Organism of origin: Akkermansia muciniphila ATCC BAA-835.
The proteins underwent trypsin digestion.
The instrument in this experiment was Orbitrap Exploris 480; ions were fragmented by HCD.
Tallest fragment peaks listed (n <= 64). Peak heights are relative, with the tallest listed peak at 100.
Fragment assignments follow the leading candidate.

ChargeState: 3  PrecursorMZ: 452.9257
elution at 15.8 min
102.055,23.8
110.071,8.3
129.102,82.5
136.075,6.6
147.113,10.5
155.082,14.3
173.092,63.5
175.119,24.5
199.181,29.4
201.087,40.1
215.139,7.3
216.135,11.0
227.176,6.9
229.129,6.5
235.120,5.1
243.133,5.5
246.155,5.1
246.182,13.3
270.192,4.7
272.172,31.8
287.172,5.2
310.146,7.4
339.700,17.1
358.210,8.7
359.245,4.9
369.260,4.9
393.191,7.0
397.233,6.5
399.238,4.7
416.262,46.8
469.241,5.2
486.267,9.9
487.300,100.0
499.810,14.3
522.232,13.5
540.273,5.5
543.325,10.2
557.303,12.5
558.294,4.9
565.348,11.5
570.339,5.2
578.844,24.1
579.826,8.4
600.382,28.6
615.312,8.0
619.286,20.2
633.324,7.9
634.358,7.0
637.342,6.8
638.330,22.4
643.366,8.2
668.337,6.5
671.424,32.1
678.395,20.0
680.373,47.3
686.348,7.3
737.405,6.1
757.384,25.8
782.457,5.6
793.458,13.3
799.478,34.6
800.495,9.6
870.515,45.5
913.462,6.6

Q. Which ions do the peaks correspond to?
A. 175.119 (y(1)); 246.155 (y(2)); 416.262 (y(4)); 487.300 (y(5)); 600.382 (y(6)); 671.424 (y(7)); 799.478 (y(8)); 870.515 (y(9)); 499.810 (y(10)++); 543.325 (y(11)++); 578.844 (y(12)++); 643.366 (y(13)++); 201.087 (b(2)); 558.294 (b(6)); 686.348 (b(7)); 757.384 (b(8)); 229.129 (y(2)-NH3); 399.238 (y(4)-NH3); 782.457 (y(8)-NH3); 634.358 (y(13)-H2O++); 469.241 (b(5)-H2O); 540.273 (b(6)-H2O); 668.337 (b(7)-H2O); 173.092 (a(2)); 216.135 (internal-SK); 287.172 (internal-ASK); 358.210 (internal-ASKA); 102.055 (immonium E)

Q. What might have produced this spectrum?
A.
#1 AEASKAQAIAGIAR (0.99)

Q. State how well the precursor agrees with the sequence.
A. Theoretical m/z 452.9246; mass error +2.3 ppm.

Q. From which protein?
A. Efflux transporter, RND family, MFP subunit (Amuc_0102, B2ULQ3), residues 109 to 122.